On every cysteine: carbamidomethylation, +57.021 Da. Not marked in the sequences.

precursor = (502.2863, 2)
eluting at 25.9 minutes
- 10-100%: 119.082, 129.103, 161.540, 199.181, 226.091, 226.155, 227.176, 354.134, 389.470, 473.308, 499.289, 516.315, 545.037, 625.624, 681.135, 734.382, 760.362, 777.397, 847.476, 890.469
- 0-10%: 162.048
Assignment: ILTCPK[Carbamyl]TK
Assignment confidence: uncertain
Precursor neutral mass: 1002.558 Da
Fragment annotation: y1-H2O = 129.103; a2 = 199.181; b2 = 227.176; y4-NH3 = 499.289; y4 = 516.315; y6-NH3 = 760.362; y6 = 777.397; y7 = 890.469

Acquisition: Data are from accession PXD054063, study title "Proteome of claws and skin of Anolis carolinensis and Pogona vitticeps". Species in the dataset: Anolis carolinensis and Pogona vitticeps. The sample: material: back skin. Digested with trypsin. Mass spectrometer: Orbitrap Exploris 480. Fragmentation method: HCD.